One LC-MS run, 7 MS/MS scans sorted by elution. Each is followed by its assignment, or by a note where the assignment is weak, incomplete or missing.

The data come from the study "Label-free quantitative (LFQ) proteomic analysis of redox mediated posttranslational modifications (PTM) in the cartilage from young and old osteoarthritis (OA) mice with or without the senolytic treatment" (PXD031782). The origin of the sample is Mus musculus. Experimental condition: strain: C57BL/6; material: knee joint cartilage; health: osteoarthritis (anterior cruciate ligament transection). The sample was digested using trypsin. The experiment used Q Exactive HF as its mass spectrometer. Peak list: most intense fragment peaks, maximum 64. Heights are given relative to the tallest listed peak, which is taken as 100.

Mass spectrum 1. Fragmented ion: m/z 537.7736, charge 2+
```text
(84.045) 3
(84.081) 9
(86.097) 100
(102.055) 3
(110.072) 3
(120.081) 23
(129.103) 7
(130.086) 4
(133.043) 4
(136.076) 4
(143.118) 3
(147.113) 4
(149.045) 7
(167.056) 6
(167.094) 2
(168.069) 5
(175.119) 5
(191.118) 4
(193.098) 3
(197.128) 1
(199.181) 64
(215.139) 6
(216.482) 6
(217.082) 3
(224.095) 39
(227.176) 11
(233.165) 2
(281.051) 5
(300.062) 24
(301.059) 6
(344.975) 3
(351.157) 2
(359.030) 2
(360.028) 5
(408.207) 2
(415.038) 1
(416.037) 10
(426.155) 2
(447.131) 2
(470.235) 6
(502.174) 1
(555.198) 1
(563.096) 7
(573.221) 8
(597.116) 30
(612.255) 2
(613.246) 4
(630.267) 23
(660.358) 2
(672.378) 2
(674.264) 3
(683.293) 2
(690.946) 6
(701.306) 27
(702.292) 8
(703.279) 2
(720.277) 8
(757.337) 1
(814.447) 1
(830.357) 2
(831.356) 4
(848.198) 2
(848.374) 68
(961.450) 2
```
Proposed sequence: LIFAC[Carbamidomethyl]H[Carbamidomethyl]EK - 65%; alternatively LIFAC[Carbamidomethyl]HE[Carbamidomethyl]K - 10%
Assigned peaks (top candidate):
| m/z | ion |
|---|---|
| 86.097 | imm. L/I |
| 848.374 | y6 |
| 199.181 | a2 |
| 701.306 | y5 |
| 630.267 | y4 |
| 120.081 | imm. F |
| 227.176 | b2 |
| 84.081 | imm. K-NH3 |
| 573.221 | internal FAC[Carbamidomethyl]H[Carbamidomethyl] |
| 129.103 | y1-H2O |
| 470.235 | y3 |
| 130.086 | y1-NH3 |
| 147.113 | y1 |
| 613.246 | y4-NH3 |
| 133.043 | imm. C(cam) |
| 84.045 | imm. E-H2O |
| 110.072 | imm. H |
| 102.055 | imm. E |
| 612.255 | y4-H2O |
| 961.450 | y7 |
| 830.357 | y6-H2O |
| 426.155 | internal AC[Carbamidomethyl]H[Carbamidomethyl] |
| 683.293 | y5-H2O |
| 351.157 | y5++ |
| 555.198 | internal AC[Carbamidomethyl]H[Carbamidomethyl]E |

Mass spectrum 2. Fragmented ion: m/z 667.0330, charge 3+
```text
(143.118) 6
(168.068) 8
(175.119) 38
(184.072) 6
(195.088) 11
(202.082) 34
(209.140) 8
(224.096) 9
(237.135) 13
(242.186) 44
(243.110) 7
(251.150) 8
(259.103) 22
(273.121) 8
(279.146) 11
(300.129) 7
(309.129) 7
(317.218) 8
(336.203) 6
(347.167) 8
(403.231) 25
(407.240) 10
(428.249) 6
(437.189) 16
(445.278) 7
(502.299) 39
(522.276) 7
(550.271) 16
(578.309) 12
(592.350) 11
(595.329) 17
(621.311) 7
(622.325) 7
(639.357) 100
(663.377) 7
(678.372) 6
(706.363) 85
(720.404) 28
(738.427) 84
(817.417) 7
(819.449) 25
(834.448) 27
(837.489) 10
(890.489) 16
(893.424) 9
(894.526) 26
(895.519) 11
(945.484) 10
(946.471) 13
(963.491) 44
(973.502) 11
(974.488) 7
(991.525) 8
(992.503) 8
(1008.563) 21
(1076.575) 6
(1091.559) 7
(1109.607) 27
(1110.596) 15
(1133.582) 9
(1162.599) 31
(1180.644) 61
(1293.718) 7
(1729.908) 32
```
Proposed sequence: [Carbamidomethyl]-VIHGNQIATNGVVHVIDR - 50%; alternatively VIH[Carbamidomethyl]GNQIATNGVVHVIDR - 20%
Assigned peaks (top candidate):
| m/z | ion |
|---|---|
| 639.357 | y5 |
| 706.363 | b6 |
| 738.427 | y6 |
| 1180.644 | y11 |
| 242.186 | a2 |
| 502.299 | y4 |
| 175.119 | y1 |
| 1729.908 | y16 |
| 1162.599 | b11 |
| 1109.607 | y10 |
| 894.526 | y8 |
| 819.449 | b7 |
| 403.231 | y3 |
| 1008.563 | y9 |
| 890.489 | b8 |
| 437.189 | internal HGNQ |
| 237.135 | internal VH |
| 578.309 | b5 |
| 195.088 | internal HG |
| 837.489 | y7 |
| 407.240 | b3 |
| 991.525 | b9 |
| 251.150 | internal IH |
| 209.140 | internal VH-CO |
| 273.121 | y2-NH3 |
| 243.110 | internal NQ |
| 300.129 | internal GNQ |
| 1293.718 | y12 |
| 622.325 | y5-NH3 |
| 309.129 | internal HGN |
| 336.203 | internal VVH |
| 678.372 | a6 |

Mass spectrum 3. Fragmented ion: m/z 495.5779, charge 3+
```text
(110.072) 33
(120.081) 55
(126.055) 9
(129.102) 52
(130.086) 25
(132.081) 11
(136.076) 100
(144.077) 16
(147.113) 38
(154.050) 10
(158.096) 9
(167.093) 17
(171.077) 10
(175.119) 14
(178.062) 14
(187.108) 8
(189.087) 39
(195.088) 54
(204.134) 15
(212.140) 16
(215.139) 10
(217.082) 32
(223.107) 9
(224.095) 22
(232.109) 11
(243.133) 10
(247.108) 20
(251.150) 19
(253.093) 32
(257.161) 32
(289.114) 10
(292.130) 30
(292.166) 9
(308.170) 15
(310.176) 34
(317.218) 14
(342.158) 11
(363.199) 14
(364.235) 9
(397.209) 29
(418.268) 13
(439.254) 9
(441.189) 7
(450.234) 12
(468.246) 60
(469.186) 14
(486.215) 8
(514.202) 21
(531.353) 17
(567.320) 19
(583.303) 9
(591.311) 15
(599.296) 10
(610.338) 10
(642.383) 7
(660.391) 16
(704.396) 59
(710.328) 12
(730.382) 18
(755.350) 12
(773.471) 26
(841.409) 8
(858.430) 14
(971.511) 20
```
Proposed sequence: [Carbamidomethyl]-DFGHIQYVASYK - 45%; alternatively DFGH[Carbamidomethyl]IQYVASYK - 25%
Assigned peaks (top candidate):
| m/z | ion |
|---|---|
| 136.076 | imm. Y |
| 468.246 | y4 |
| 120.081 | imm. F |
| 195.088 | internal GH |
| 129.102 | y1-H2O |
| 147.113 | y1 |
| 310.176 | y2 |
| 110.072 | imm. H |
| 292.130 | a2 |
| 397.209 | y3 |
| 130.086 | y1-NH3 |
| 514.202 | b4 |
| 971.511 | y8 |
| 567.320 | y5 |
| 251.150 | internal HI |
| 730.382 | y6 |
| 167.093 | internal GH-CO |
| 308.170 | internal GHI |
| 858.430 | y7 |
| 755.350 | b6 |
| 450.234 | y4-H2O |
| 342.158 | internal FGH |
| 583.303 | y10++ |
| 292.166 | y2-H2O |
| 841.409 | y7-NH3 |

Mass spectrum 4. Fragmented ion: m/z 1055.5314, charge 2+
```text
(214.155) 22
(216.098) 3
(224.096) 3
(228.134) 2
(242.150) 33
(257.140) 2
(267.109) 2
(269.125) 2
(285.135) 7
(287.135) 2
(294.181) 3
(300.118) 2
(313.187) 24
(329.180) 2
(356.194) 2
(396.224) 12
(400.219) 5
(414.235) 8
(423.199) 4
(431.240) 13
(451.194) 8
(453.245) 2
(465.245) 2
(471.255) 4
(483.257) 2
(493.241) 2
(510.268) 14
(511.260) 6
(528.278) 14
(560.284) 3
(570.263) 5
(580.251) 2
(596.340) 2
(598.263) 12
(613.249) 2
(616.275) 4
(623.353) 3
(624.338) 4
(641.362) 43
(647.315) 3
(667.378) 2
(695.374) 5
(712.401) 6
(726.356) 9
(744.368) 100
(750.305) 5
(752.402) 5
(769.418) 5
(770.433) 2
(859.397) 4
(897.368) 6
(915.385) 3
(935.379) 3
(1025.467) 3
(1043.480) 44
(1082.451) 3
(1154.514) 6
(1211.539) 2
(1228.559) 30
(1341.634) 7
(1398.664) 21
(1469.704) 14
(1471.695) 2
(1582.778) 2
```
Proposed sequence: [Carbamidomethyl]-IAATNLAGIGQPSDPSEHFK - 70%
Assigned peaks:
| m/z | ion |
|---|---|
| 744.368 | y6 |
| 1043.480 | y9 |
| 641.362 | b6 |
| 242.150 | b2 |
| 1228.559 | y11 |
| 313.187 | b3 |
| 214.155 | a2 |
| 1398.664 | y13 |
| 1469.704 | y14 |
| 510.268 | b5-H2O |
| 528.278 | b5 |
| 431.240 | y3 |
| 396.224 | b4-H2O |
| 598.263 | internal PSEHF |
| 726.356 | y6-H2O |
| 414.235 | b4 |
| 451.194 | internal PSEH |
| 1341.634 | y12 |
| 285.135 | internal HF |
| 712.401 | b7 |
| 1154.514 | y10-NH3 |
| 695.374 | b7-NH3 |
| 769.418 | b8 |
| 400.219 | internal ATNL |
| 859.397 | y7 |
| 624.338 | b6-NH3 |
| 1025.467 | y9-H2O |
| 294.181 | y2 |
| 216.098 | internal TN |
| 623.353 | b6-H2O |
| 560.284 | y4 |
| 647.315 | y5 |
| 613.249 | internal PSDPSE |
| 287.135 | internal ATN |
| 300.118 | internal PSD |
| 1582.778 | y15 |
| 228.134 | internal NL |
| 257.140 | internal HF-CO |
| 329.180 | internal TNL |
| 267.109 | internal EH |
| 269.125 | internal ATN-H2O |
| 356.194 | internal NLAG |
| 1211.539 | y11-NH3 |

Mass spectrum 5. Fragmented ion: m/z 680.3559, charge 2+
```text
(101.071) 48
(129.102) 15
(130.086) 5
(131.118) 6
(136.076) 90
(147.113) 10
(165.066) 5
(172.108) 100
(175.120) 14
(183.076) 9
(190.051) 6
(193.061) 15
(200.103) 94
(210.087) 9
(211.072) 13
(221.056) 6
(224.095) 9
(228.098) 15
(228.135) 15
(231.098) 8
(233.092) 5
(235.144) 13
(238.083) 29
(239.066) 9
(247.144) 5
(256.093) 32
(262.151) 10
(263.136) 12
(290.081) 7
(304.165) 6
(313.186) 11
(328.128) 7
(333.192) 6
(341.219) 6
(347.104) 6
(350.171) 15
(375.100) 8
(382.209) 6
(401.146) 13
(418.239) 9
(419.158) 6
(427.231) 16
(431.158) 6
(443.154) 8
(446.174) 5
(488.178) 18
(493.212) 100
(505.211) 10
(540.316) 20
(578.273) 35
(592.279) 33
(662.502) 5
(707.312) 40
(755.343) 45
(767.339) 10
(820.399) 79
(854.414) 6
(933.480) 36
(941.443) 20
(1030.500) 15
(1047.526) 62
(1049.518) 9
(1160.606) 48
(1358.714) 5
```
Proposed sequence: [Carbamidomethyl]-AALNLLEC[Carbamidomethyl]GVSR - 70%
Assigned peaks:
| m/z | ion |
|---|---|
| 172.108 | a2 |
| 200.103 | b2 |
| 820.399 | y7 |
| 1047.526 | y9 |
| 1160.606 | y10 |
| 101.071 | a1 |
| 707.312 | y6 |
| 933.480 | y8 |
| 578.273 | y5 |
| 540.316 | b5 |
| 427.231 | b4 |
| 1030.500 | y9-NH3 |
| 228.135 | internal LN |
| 175.120 | y1 |
| 313.186 | b3 |
| 262.151 | y2 |
| 418.239 | y4 |
| 290.081 | internal EC[Carbamidomethyl] |
| 347.104 | internal EC[Carbamidomethyl]G |
| 341.219 | internal LNL |
| 446.174 | internal EC[Carbamidomethyl]GV |

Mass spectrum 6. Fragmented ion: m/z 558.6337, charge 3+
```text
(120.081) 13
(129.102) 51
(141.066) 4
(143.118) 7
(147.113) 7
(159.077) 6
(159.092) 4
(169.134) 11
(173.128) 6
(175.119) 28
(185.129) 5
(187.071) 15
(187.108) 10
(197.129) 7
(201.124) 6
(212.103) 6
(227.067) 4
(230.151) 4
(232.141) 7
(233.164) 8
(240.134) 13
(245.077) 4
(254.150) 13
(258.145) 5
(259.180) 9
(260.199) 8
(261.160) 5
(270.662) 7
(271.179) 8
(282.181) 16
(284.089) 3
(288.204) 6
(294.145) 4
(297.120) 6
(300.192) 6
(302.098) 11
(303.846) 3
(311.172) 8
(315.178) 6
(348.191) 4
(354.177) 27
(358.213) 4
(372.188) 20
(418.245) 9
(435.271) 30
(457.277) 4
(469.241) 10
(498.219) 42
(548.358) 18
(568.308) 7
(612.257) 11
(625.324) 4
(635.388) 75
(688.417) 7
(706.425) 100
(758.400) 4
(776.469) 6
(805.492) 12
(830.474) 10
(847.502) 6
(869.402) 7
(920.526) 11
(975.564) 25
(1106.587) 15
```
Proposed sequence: [Carbamidomethyl]-VTNPVGEDVASIFLR - 75%
Assigned peaks:
| m/z | ion |
|---|---|
| 706.425 | y6 |
| 635.388 | y5 |
| 129.102 | a1 |
| 498.219 | internal PVGED |
| 435.271 | y3 |
| 175.119 | y1 |
| 354.177 | b3-H2O |
| 372.188 | b3 |
| 548.358 | y4 |
| 1106.587 | y10 |
| 187.071 | internal GE |
| 254.150 | internal PVG |
| 240.134 | b2-H2O |
| 120.081 | imm. F |
| 805.492 | y7 |
| 302.098 | internal GED |
| 920.526 | y8 |
| 169.134 | internal PV-CO |
| 469.241 | b4 |
| 418.245 | y3-NH3 |
| 271.179 | y2-NH3 |
| 311.172 | internal NPV |
| 233.164 | internal IF-CO |
| 688.417 | y6-H2O |
| 568.308 | b5 |
| 869.402 | b8 |
| 197.129 | internal PV |
| 173.128 | internal SI-CO |
| 288.204 | y2 |
| 212.103 | internal NP |
| 201.124 | internal SI |
| 159.077 | internal AS |
| 258.145 | b2 |
| 261.160 | internal IF |
| 245.077 | internal ED |
| 141.066 | internal AS-H2O |
| 227.067 | internal ED-H2O |
| 348.191 | internal SIF |
| 230.151 | a2 |
| 284.089 | internal GED-H2O |

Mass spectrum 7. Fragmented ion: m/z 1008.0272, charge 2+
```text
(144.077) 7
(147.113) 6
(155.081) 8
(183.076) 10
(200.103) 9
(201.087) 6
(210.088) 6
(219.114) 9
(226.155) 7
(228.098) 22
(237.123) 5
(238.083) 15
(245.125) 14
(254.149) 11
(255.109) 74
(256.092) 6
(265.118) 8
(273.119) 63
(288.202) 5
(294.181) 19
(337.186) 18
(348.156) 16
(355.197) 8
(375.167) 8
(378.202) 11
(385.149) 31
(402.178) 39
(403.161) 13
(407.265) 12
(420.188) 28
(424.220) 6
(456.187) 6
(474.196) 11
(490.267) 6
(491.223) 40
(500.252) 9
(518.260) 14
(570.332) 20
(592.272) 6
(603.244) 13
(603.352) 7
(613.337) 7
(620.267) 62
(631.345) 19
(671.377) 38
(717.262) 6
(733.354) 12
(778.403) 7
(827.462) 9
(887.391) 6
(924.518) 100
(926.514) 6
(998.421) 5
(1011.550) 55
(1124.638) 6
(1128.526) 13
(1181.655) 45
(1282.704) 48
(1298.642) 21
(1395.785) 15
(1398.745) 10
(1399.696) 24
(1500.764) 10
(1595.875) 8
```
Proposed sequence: [Carbamidomethyl]-NTFAEITGLSPGVTYLFK - 65%
Assigned peaks:
| m/z | ion |
|---|---|
| 924.518 | y8 |
| 255.109 | b2-H2O |
| 273.119 | b2 |
| 620.267 | b5 |
| 1011.550 | y9 |
| 1282.704 | y12 |
| 1181.655 | y11 |
| 491.223 | b4 |
| 402.178 | b3-H2O |
| 671.377 | y5 |
| 420.188 | b3 |
| 570.332 | y4 |
| 631.345 | internal PGVTYL |
| 294.181 | y2 |
| 348.156 | internal FAE |
| 1395.785 | y13 |
| 518.260 | internal PGVTY |
| 245.125 | a2 |
| 403.161 | b3-NH3 |
| 603.244 | b5-NH3 |
| 407.265 | y3 |
| 733.354 | b6 |
| 254.149 | internal PGV |
| 474.196 | b4-NH3 |
| 378.202 | internal TYL |
| 183.076 | internal AE-H2O |
| 827.462 | y7 |
| 219.114 | internal FA |
| 155.081 | internal PG |
| 1595.875 | y15 |
| 355.197 | internal GLSP |
| 265.118 | internal TY |
| 144.077 | a1 |
| 592.272 | a5 |
| 147.113 | y1 |
| 1124.638 | y10 |
| 201.087 | internal AE |
| 256.092 | b2-NH3 |
| 424.220 | internal YLF |
| 237.123 | internal TY-CO |